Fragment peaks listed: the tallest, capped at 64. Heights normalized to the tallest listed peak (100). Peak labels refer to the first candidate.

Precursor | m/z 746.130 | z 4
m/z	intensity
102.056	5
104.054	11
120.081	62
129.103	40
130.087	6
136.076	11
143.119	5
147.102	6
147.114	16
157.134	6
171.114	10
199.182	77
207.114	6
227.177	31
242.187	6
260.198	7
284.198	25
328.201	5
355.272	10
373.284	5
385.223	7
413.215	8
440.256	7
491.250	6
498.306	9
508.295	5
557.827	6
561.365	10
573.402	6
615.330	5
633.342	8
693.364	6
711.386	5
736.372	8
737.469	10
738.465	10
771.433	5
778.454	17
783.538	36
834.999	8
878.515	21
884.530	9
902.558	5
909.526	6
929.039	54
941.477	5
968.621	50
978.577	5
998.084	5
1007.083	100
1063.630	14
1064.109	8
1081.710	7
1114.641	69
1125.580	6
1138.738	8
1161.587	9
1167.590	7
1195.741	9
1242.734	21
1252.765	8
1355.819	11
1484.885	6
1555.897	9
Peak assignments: 147.114 y1 +K | 491.250 y5 | 941.477 y9 | 736.372 y14(2+) | 171.114 b2 +GL | 737.469 b7 | 884.530 b8 +F | 508.295 b9(2+) +M | 129.103 y1-18 | 130.087 y1-17 | 143.119 a2 | 102.056 imm. E | 104.054 imm. M | 120.081 imm. F
First choice: GLKPIVEFMSFNFSMQAIDHVVN[Deamidated]SAAK, fairly confident, 85%
Modifications: deamidation on N23
Theoretical neutral mass: 2980.4827 Da
Share of listed intensity explained: 20%
Backbone bonds with an ion: 8 of 26
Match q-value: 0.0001
Protein: Pyruvate dehydrogenase E1 component subunit beta, mitochondrial (PDB1, P32473)
Position in protein: 109-135
Species: Saccharomyces cerevisiae
Precursor neutral mass: 2980.491 Da
Order not fixed by the main ion series: G1-L2, K3-E7, S10-F13, S14-I18, D19-V22, N23-A26

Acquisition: Organism: Saccharomyces cerevisiae. Conditions of this sample: material: mitochondria; genotype: fmp40 deletion; method: Orbitrap Exploris 480, DDA positive mode. Protein digestion was performed with trypsin. Spectra were acquired by HCD fragmentation.